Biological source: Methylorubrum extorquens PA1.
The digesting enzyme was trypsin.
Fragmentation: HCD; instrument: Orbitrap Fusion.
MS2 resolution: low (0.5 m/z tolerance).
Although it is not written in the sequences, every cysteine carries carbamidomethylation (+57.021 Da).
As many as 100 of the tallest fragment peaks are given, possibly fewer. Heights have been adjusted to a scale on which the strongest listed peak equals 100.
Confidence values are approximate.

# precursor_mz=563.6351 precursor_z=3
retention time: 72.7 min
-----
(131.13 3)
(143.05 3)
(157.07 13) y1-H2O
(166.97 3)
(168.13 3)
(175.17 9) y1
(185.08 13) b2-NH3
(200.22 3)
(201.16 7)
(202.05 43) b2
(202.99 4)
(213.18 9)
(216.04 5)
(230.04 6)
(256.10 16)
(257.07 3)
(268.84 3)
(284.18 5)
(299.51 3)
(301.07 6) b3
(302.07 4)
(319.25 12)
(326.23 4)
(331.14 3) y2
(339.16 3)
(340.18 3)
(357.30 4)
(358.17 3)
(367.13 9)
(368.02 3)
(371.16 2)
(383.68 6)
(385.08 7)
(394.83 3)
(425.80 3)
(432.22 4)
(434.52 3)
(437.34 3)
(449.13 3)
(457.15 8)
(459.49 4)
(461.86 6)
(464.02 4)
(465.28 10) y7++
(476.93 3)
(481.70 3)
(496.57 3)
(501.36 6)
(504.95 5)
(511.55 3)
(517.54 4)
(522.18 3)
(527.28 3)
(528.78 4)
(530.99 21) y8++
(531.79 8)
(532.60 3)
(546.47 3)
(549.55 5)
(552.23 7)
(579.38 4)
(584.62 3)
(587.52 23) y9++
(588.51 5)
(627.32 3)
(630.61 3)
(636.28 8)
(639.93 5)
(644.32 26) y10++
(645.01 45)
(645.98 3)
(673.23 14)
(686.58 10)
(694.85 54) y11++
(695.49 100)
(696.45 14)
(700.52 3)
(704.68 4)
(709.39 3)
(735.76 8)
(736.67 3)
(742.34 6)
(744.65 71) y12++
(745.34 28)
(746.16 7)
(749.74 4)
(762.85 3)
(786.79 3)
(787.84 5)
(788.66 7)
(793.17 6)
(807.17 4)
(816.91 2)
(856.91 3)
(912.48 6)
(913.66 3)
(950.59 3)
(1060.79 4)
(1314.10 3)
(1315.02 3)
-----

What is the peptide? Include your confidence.
1) SNVTNLMGIEWLRR 99%

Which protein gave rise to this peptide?
Amidinotransferase (gatm, A0A1S1P0T0), residues 243 to 256.

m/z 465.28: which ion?
The identity of the m/z 465.28 peak is y7++: the last 7 residues (GIEWLRR), charge 2+.